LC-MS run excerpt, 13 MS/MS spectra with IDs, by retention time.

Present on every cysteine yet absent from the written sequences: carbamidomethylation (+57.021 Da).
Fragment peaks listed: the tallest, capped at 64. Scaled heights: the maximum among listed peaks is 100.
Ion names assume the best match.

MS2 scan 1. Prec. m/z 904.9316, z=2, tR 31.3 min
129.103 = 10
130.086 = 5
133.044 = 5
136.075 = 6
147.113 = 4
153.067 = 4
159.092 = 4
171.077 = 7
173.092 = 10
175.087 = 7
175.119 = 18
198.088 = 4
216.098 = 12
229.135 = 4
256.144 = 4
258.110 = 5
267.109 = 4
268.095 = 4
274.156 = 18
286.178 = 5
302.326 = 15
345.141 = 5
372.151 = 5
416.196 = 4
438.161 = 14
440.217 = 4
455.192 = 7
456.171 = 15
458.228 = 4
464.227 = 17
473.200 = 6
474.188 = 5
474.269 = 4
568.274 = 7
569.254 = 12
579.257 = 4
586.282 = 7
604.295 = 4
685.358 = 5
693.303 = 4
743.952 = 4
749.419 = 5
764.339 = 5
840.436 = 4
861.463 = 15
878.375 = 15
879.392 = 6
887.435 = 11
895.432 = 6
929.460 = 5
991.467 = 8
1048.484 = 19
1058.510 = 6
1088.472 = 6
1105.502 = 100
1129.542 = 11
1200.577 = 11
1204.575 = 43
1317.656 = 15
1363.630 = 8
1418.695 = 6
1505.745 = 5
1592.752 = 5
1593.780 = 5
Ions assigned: 175.12 (y1), 464.23 (y4), 579.26 (y5), 693.30 (y6), 764.34 (y7), 878.38 (y8), 991.47 (y9), 1048.48 (y10), 1105.50 (y11), 1204.58 (y12), 1317.66 (y13), 1418.70 (y14), 1505.75 (y15), 1592.75 (y16), 216.10 (b2), 604.30 (b6), 1088.47 (y11-NH3), 198.09 (b2-H2O), 372.15 (b4-H2O), 473.20 (b5-H2O), 474.19 (b5-NH3), 586.28 (b6-H2O), 685.36 (b7-H2O), 895.43 (p-H2O++)
Shortlist:
#1 QSSSTLVGGLNANDSMAR as its M+1 isotope [very strong]
Chemical formula: C71H122N24O29S; Share of listed intensity explained: 53%; Observed mass: 1807.849 Da (M+1 peak)

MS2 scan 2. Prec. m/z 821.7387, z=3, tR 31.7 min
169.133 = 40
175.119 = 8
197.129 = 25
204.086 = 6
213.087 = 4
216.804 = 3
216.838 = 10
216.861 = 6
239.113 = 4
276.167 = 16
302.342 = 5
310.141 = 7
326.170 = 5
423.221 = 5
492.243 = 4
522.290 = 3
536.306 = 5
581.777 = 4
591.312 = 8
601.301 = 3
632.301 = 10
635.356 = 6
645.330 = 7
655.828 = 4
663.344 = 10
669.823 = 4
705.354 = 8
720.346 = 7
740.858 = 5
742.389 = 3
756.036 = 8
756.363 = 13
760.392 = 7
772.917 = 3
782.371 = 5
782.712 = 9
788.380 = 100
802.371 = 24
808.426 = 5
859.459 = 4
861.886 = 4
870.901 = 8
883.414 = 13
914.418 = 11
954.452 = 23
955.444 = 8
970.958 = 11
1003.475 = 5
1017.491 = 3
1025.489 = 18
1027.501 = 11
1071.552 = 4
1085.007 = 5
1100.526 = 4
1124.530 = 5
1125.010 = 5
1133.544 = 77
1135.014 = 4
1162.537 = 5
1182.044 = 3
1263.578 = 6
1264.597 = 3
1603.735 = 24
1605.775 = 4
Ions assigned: 175.12 (y1), 276.17 (y2), 492.24 (y4), 591.31 (y5), 720.35 (y6), 883.41 (y7), 954.45 (y8), 1025.49 (y9), 1162.54 (y10), 581.78 (y10++), 632.30 (y11++), 1603.74 (y14), 802.37 (y14++), 870.90 (y15++), 914.42 (y16++), 970.96 (y17++), 1027.50 (y18++), 1085.01 (y19++), 1133.54 (y20++), 788.38 (y21+++), 197.13 (b2), 522.29 (b5), 859.46 (b8), 861.89 (y15-H2O++), 1124.53 (y20-H2O++), 169.13 (a2), 213.09 (int PD), 239.11 (int TH), 310.14 (int PPD), 326.17 (int PDI), 423.22 (int PPDI), 536.31 (int PPDIL), 663.34 (int PDILSH)
Shortlist:
#1 VPPDILSHPQDTHAAYEVSETR as its M+1 isotope [very strong]
Chemical formula: C107H164N30O37; Share of listed intensity explained: 75%; Observed mass: 2462.194 Da (M+1 peak)

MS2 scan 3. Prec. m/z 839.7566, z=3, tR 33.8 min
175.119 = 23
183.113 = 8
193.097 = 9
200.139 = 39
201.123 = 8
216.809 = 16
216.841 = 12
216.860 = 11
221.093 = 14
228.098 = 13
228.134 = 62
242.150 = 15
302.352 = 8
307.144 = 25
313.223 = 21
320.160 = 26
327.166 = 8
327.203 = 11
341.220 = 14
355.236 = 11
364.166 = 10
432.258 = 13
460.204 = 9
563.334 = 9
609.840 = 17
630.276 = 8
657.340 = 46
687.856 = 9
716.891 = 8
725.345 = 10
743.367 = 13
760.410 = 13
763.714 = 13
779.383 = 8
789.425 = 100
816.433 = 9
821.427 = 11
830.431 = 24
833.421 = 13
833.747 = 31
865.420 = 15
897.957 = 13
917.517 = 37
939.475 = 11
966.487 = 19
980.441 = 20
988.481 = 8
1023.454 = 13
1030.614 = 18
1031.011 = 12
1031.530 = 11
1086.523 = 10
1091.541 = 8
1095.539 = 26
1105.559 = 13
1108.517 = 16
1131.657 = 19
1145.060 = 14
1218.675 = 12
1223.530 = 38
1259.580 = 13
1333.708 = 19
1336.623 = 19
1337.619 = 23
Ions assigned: 307.14 (y2), 939.48 (y8), 687.86 (y12++), 816.43 (y14++), 897.96 (y15++), 966.49 (y16++), 1031.01 (y17++), 1095.54 (y18++), 1145.06 (y19++), 763.71 (y19+++), 228.13 (b2), 327.20 (b3), 1105.56 (b19++), 743.37 (y13-H2O++), 1086.52 (y18-H2O++), 200.14 (a2), 833.42 (p-H2O+++), 833.75 (p-NH3+++), 242.15 (int AGL)
Shortlist:
#1 NLVEEHYKEHAARPFFAGLCK as its M+1 isotope [strong]
Chemical formula: C114H170N32O31S; Share of listed intensity explained: 32%; Observed mass: 2516.248 Da (M+1 peak)

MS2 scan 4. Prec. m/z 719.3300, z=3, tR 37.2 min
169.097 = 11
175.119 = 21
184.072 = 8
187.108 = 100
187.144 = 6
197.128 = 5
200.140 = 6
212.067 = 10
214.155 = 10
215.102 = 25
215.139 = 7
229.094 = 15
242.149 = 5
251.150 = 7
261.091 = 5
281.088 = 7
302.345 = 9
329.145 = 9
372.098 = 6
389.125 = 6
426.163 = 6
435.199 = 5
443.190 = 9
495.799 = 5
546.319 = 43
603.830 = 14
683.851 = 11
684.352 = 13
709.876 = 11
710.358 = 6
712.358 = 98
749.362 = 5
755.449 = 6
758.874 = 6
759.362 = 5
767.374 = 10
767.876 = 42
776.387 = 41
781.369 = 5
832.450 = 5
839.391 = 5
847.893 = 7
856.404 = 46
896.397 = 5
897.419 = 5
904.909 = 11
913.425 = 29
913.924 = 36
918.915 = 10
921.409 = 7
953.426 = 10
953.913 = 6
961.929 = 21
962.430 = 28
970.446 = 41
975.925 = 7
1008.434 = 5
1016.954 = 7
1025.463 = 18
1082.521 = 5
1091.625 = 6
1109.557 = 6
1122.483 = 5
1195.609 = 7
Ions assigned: 175.12 (y1), 495.80 (y8++), 1091.63 (y9), 546.32 (y9++), 603.83 (y10++), 683.85 (y11++), 712.36 (y12++), 776.39 (y13++), 856.40 (y14++), 913.43 (y15++), 970.45 (y16++), 215.10 (b2), 329.15 (b3), 443.19 (b4), 755.45 (y6-NH3), 767.88 (y13-NH3++), 847.89 (y14-NH3++), 904.91 (y15-NH3++), 961.93 (y16-NH3++), 426.16 (b4-NH3), 187.11 (a2), 187.14 (int TL-CO), 197.13 (int TL-H2O), 215.14 (int TL), 229.09 (int NN), 389.13 (int NNC), 684.35 (y11++ M+1), 913.92 (y15++ M+1), 962.43 (y16-NH3++ M+1)
Shortlist:
#1 DVNNCQGCDTAFTLLNRR as its M+2 isotope [very strong]
Chemical formula: C86H140N30O31S2; Share of listed intensity explained: 74%; Observed mass: 2154.968 Da (M+2 peak)

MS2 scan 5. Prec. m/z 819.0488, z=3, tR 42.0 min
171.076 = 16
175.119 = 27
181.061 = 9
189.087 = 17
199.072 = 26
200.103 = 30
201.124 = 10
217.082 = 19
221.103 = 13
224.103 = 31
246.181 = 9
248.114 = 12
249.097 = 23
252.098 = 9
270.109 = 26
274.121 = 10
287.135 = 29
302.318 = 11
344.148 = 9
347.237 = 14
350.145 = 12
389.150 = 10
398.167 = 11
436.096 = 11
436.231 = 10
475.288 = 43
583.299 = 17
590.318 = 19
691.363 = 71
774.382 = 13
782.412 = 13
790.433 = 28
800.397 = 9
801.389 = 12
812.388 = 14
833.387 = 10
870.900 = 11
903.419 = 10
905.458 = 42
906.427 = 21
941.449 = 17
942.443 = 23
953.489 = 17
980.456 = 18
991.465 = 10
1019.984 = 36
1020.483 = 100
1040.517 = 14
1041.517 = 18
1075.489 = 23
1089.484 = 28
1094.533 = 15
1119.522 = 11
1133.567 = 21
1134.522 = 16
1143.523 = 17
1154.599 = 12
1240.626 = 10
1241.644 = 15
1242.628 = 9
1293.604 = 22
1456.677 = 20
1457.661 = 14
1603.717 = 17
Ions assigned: 246.18 (y2), 475.29 (y5), 590.32 (y6), 691.36 (y7), 790.43 (y8), 905.46 (y9), 1020.48 (y10), 1133.57 (y11), 1293.60 (y12), 1456.68 (y13), 1603.72 (y14), 870.90 (y15++), 906.43 (y16++), 991.47 (y18++), 1019.98 (y19++), 1119.52 (y21++), 217.08 (b2), 201.12 (y4-NH3++), 1075.49 (y20-NH3++), 199.07 (b2-H2O), 270.11 (b3-H2O), 398.17 (b4-H2O), 833.39 (b9-H2O), 980.46 (b10-H2O), 1143.52 (b11-H2O), 189.09 (a2), 200.10 (int AQ), 274.12 (int CL), 287.14 (int SAQ), 344.15 (int LDD), 389.15 (int CLD)
Shortlist:
#1 ESAQGGLAHFYCLDDVTDGATVK as its M+1 isotope [strong]
Chemical formula: C105H160N28O38S; Share of listed intensity explained: 60%; Observed mass: 2454.125 Da (M+1 peak)

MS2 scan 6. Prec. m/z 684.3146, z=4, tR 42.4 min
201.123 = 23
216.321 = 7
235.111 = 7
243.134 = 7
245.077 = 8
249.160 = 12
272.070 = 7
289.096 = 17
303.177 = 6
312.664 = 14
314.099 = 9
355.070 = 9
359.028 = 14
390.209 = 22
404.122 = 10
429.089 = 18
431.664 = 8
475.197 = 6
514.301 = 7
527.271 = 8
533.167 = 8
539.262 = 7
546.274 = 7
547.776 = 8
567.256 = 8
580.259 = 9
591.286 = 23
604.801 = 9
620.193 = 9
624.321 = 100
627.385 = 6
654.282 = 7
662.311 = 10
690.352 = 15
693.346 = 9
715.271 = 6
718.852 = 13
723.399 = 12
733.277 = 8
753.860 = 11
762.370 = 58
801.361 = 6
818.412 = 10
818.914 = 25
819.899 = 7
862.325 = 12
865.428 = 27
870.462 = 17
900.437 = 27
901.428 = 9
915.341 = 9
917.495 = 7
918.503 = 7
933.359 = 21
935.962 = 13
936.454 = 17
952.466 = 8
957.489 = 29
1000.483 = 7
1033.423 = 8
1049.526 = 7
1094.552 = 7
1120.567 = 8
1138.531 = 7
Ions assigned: 303.18 (y3), 390.21 (y4), 527.27 (y5), 624.32 (y6), 312.66 (y6++), 723.40 (y7), 870.46 (y8), 957.49 (y9), 1094.55 (y10), 547.78 (y10++), 604.80 (y11++), 662.31 (y12++), 718.85 (y13++), 762.37 (y14++), 818.91 (y15++), 546.27 (y15+++), 900.44 (y16++), 935.96 (y17++), 1000.48 (y18++), 289.10 (b2), 404.12 (b3), 533.17 (b4), 620.19 (b5), 733.28 (b6), 862.33 (b7), 933.36 (b8), 539.26 (y10-NH3++), 753.86 (y14-NH3++), 272.07 (b2-NH3), 715.27 (b6-H2O), 915.34 (b8-H2O), 201.12 (int SL), 243.13 (int LE), 245.08 (int DE)
Shortlist:
#1 CQDESLEAYISIDNHSFVPHSAGR as its M+2 isotope [very strong]
Chemical formula: C116H174N34O41S; Share of listed intensity explained: 64%; Observed mass: 2733.229 Da (M+2 peak)

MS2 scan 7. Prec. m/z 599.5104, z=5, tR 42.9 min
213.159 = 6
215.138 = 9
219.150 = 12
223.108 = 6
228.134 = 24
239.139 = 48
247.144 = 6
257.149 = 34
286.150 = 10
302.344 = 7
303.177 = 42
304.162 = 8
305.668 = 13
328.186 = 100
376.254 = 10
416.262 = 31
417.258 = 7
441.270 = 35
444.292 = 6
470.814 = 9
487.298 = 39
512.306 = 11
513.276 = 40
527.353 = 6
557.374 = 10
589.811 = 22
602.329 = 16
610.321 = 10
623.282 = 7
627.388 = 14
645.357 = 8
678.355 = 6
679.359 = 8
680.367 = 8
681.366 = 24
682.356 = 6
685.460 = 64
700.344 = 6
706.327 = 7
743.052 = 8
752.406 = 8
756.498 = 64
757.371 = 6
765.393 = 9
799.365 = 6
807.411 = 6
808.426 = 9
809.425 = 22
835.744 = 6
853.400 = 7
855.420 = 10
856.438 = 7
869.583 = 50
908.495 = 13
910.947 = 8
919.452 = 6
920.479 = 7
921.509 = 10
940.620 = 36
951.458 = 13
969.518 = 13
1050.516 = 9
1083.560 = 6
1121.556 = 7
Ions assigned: 303.18 (y2), 416.26 (y3), 487.30 (y4), 602.33 (y5), 765.39 (y6), 951.46 (y8), 1050.52 (y9), 1121.56 (y10), 855.42 (y15++), 919.45 (y16++), 513.28 (b4), 305.67 (b5++), 681.37 (b6), 752.41 (b7), 809.43 (b8), 908.50 (b9), 743.05 (b21+++), 835.74 (b23+++), 286.15 (y2-NH3), 910.95 (y16-NH3++), 228.13 (int AGV)
Shortlist:
#1 IRQDPAAGVFVQNLSHHAVADYDAIQR as its M+2 isotope [very strong]
Chemical formula: C131H203N41O40; Share of listed intensity explained: 33%; Observed mass: 2992.516 Da (M+2 peak)

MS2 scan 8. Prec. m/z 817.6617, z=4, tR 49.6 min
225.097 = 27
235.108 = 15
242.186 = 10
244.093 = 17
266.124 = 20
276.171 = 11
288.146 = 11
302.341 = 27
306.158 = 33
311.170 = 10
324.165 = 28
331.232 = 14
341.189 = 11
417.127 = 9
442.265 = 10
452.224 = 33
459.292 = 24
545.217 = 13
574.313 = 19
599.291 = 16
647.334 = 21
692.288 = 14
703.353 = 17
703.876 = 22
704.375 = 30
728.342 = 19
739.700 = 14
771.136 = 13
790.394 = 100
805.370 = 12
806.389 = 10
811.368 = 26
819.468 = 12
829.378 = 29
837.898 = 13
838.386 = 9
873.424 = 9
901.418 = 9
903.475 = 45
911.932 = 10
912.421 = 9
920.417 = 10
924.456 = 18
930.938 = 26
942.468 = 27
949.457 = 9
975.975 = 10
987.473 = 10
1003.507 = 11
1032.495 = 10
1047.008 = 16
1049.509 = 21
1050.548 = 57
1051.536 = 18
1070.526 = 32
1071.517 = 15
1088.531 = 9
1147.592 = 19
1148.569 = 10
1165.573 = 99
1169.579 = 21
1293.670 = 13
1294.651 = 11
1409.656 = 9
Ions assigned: 331.23 (y3), 459.29 (y4), 574.31 (y5), 703.35 (y6), 790.39 (y7), 903.48 (y8), 1050.55 (y9), 1165.57 (y10), 1293.67 (y11), 647.33 (y11++), 703.88 (y12++), 911.93 (y16++), 975.98 (y17++), 1049.51 (y18++), 324.17 (b3), 452.22 (b4), 599.29 (b5), 728.34 (b6), 829.38 (b7), 942.47 (b8), 1070.53 (b9), 1169.58 (b10), 837.90 (b14++), 873.42 (b15++), 930.94 (b16++), 987.47 (b17++), 1051.54 (b18++), 739.70 (b19+++), 442.27 (y4-NH3), 1148.57 (y10-NH3), 306.16 (b3-H2O), 811.37 (b7-H2O), 924.46 (b8-H2O), 225.10 (int SH), 242.19 (int IK), 244.09 (int DQ), 266.12 (int HQ), 276.17 (int FK), 417.13 (int DDAD), 704.38 (y12++ M+1)
Shortlist:
#1 VSHQFETIQVFKDDADIKDFLSEDQLAK as its M+1 isotope [very strong]
Chemical formula: C146H224N36O49; Share of listed intensity explained: 77%; Observed mass: 3266.618 Da (M+1 peak)

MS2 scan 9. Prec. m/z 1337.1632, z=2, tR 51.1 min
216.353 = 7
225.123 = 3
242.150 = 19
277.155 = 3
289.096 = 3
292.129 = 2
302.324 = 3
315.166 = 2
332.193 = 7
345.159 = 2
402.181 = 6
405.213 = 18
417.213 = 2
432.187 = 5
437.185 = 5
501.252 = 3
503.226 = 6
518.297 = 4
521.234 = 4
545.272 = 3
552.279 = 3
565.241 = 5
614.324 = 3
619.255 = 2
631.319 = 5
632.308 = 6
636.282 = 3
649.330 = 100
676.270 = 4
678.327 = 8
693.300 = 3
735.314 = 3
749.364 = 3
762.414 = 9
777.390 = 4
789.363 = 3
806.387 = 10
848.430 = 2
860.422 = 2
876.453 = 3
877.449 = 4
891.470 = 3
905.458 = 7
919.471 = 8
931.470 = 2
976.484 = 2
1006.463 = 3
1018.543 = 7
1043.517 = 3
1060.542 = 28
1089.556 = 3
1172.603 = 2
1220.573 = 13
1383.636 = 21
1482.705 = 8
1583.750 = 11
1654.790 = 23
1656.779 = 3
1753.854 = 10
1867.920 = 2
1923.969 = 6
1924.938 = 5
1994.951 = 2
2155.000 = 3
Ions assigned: 332.19 (y3), 552.28 (y5), 649.33 (y6), 762.41 (y7), 876.45 (y8), 1060.54 (y10), 1220.57 (y11), 1383.64 (y12), 1482.71 (y13), 1583.75 (y14), 1654.79 (y15), 1753.85 (y16), 1923.97 (y18), 242.15 (b2), 405.21 (b3), 518.30 (b4), 678.33 (b5), 749.36 (b6), 806.39 (b7), 919.47 (b8), 1018.54 (b9), 315.17 (y3-NH3), 632.31 (y6-NH3), 1043.52 (y10-NH3), 225.12 (b2-NH3), 789.36 (b7-NH3), 1172.60 (b11-H2O), 891.47 (a8), 277.16 (int YL), 289.10 (int CAG), 292.13 (int QY), 345.16 (int LCA), 402.18 (int LCAG), 432.19 (int PGYN), 437.19 (int YLC), 503.23 (int PGYNA), 565.24 (int QYLC), 877.45 (y8 M+1)
Shortlist:
#1 IQYLCAGLVATVYCPSNIPGYNAK as its M+1 isotope [very strong]
Chemical formula: C120H186N30O35S2; Share of listed intensity explained: 81%; Observed mass: 2672.312 Da (M+1 peak)

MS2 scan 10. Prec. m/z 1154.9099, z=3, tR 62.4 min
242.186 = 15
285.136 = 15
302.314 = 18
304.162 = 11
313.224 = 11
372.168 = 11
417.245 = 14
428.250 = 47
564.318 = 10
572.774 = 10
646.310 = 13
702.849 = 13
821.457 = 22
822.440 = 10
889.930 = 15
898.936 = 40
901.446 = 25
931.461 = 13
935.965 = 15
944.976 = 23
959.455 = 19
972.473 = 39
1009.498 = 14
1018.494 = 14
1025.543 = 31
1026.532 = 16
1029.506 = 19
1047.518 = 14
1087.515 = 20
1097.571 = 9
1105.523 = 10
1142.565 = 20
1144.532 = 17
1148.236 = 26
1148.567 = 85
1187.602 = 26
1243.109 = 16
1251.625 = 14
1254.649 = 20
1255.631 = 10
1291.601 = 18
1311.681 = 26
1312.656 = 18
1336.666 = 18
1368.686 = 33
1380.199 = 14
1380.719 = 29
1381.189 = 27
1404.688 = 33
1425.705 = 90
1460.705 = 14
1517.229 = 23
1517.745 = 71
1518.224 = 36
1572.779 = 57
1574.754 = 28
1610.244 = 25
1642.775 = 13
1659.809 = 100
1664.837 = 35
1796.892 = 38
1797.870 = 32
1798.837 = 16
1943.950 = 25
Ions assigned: 304.16 (y2), 417.25 (y3), 564.32 (y4), 821.46 (y7), 1025.54 (y9), 1254.65 (y12), 1311.68 (y13), 1368.69 (y14), 1425.71 (y15), 1572.78 (y16), 1659.81 (y17), 1796.89 (y18), 898.94 (y18++), 1943.95 (y19), 972.47 (y19++), 1187.60 (y23++), 1251.63 (y24++), 1336.67 (y26++), 1380.20 (y27++), 1517.23 (y29++), 1574.75 (y30++), 1610.24 (y31++), 242.19 (b2), 313.22 (b3), 428.25 (b4), 959.46 (b9), 1087.52 (b10), 1144.53 (b11), 572.77 (b11++), 1291.60 (b12), 646.31 (b12++), 1404.69 (b13), 702.85 (b13++), 1664.84 (b15), 901.45 (b16++), 944.98 (b17++), 1018.49 (b18++), 1642.78 (y17-NH3), 889.93 (y18-H2O++), 1243.11 (y24-NH3++), 935.97 (b17-H2O++), 1009.50 (b18-H2O++), 931.46 (a9), 1148.24 (p-H2O+++), 1148.57 (p-NH3+++), 285.14 (int FH), 372.17 (int FHS)
Shortlist:
#1 KLADNCSGLQGFLIFHSFGGGTGAGFGSLFLER as its M+2 isotope [very strong]
Chemical formula: C157H234N42O45S; Share of listed intensity explained: 77%; Observed mass: 3461.708 Da (M+2 peak)

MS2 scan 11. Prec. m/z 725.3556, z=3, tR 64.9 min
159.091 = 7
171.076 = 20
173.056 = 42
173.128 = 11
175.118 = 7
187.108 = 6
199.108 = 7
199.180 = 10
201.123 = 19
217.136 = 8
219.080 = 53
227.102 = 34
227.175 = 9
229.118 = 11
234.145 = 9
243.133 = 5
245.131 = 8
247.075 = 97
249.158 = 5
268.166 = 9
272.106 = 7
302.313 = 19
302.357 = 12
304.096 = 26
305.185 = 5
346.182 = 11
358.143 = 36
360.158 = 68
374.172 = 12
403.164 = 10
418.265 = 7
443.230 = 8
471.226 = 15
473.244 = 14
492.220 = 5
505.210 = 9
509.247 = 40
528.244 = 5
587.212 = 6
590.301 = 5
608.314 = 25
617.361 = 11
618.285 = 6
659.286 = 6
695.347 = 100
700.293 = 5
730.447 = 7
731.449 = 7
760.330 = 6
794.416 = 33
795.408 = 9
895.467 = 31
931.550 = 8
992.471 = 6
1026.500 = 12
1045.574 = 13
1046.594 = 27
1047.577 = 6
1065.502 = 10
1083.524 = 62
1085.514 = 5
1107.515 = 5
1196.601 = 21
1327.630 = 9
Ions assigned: 175.12 (y1), 346.18 (y3), 509.25 (y4), 608.31 (y5), 695.35 (y6), 794.42 (y7), 895.47 (y8), 1026.50 (y9), 1083.52 (y10), 1196.60 (y11), 247.08 (b2), 360.16 (b3), 473.24 (b4), 492.22 (y4-NH3), 1065.50 (y10-H2O), 590.30 (y11-NH3++), 219.08 (a2), 173.13 (int TV-CO), 187.11 (int VS), 199.11 (int PE-CO), 199.18 (int II-CO), 201.12 (int TV), 217.14 (int MI-CO), 227.10 (int PE), 227.18 (int II), 245.13 (int MI), 358.14 (int PEM), 374.17 (int FPE), 471.23 (int PEMI), 505.21 (int FPEM), 659.29 (int PEMIGM)
Shortlist:
#1 DMIIFPEMIGMTVSVYNGR as its M+1 isotope [very strong]
Chemical formula: C96H153N23O28S3; Share of listed intensity explained: 70%; Observed mass: 2173.045 Da (M+1 peak)

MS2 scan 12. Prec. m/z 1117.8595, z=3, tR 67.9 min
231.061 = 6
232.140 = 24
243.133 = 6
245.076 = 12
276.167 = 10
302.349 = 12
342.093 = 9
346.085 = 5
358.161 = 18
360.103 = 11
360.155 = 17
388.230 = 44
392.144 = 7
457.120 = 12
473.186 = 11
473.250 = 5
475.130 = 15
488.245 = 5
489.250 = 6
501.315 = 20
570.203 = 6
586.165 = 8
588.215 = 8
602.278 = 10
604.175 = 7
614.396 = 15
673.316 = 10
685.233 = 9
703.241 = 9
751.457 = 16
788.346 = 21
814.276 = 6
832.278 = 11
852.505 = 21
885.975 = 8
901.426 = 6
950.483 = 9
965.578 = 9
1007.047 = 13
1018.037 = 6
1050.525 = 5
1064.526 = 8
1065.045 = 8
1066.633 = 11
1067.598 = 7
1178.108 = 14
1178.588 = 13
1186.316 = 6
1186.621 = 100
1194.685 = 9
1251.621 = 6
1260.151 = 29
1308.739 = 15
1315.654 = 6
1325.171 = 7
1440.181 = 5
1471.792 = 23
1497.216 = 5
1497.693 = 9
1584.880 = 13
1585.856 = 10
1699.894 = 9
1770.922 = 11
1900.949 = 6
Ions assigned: 232.14 (y2), 388.23 (y4), 501.32 (y5), 614.40 (y6), 751.46 (y7), 852.51 (y8), 965.58 (y9), 1066.63 (y10), 1194.69 (y11), 1308.74 (y12), 1471.79 (y13), 1584.88 (y14), 1699.89 (y15), 1770.92 (y16), 885.98 (y16++), 950.48 (y17++), 1007.05 (y18++), 1186.62 (y21++), 1260.15 (y22++), 1497.22 (y26++), 358.16 (b3), 473.19 (b4), 588.22 (b5), 703.24 (b6), 832.28 (b7), 1178.11 (y21-NH3++), 1251.62 (y22-NH3++), 1315.65 (y23-H2O++), 570.20 (b5-H2O), 685.23 (b6-H2O), 814.28 (b7-H2O), 231.06 (int DD), 243.13 (int LE), 245.08 (int ED), 342.09 (int EDD-H2O), 346.09 (int DDD), 360.10 (int EDD), 360.16 (int PFD), 392.14 (int DEF), 475.13 (int EDDD), 602.28 (int PFDLE), 673.32 (int PFDLEA)
Shortlist:
#1 DLEDDDEFPFDLEADIYNQTLTHLIGVGR as its M+1 isotope [very strong]
Chemical formula: C148H220N36O53; Share of listed intensity explained: 77%; Observed mass: 3350.557 Da (M+1 peak)

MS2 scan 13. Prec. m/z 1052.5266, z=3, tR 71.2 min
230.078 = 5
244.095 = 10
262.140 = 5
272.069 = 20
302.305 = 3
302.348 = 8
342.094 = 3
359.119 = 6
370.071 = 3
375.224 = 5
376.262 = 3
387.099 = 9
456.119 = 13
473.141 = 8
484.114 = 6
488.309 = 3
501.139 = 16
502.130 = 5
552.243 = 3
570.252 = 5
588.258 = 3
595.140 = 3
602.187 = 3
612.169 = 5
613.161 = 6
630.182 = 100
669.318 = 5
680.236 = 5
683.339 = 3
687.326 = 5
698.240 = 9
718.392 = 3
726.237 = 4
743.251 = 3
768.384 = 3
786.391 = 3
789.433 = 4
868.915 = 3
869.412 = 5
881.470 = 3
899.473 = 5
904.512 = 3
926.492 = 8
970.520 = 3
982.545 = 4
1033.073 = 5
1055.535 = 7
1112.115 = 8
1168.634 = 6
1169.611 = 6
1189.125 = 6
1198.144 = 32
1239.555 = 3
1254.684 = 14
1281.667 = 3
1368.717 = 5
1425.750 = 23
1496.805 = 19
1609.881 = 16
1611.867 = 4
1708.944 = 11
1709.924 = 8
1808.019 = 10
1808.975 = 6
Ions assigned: 262.14 (y2), 375.22 (y3), 488.31 (y4), 718.39 (y6), 789.43 (y7), 926.49 (y8), 1055.54 (y9), 1168.63 (y10), 1368.72 (y12), 1425.75 (y13), 1496.81 (y14), 1609.88 (y15), 1708.94 (y16), 1808.02 (y17), 904.51 (y17++), 982.55 (y19++), 1033.07 (y20++), 1112.12 (y22++), 1169.61 (y23++), 1198.14 (y24++), 1254.68 (y25++), 1189.13 (y24-H2O++), 272.07 (b2-NH3), 387.10 (b3-NH3), 501.14 (b4-NH3), 630.18 (b5-NH3), 230.08 (int DN), 244.10 (int QD), 359.12 (int DNE)
Shortlist:
#1 CQDNEIGDGTTGVVVLAGSLLEHAETLLDK as its M+1 isotope [strong]
Chemical formula: C133H220N36O50S; Share of listed intensity explained: 70%; Observed mass: 3154.558 Da (M+1 peak)

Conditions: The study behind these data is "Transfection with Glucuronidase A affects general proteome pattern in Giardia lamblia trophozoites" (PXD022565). This one is from Giardia duodenalis assemblage B. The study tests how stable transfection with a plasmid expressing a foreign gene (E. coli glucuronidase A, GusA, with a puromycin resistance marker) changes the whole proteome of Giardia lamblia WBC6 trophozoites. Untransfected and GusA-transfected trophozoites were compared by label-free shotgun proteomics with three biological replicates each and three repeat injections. Conditions of this sample: strain: WBC6; material: trophozoites; genotype: wild type (untransfected); medium: modified TYI-S-33. Digestion enzyme: trypsin. Fragmentation was carried out by HCD, with Q Exactive HF as the instrument.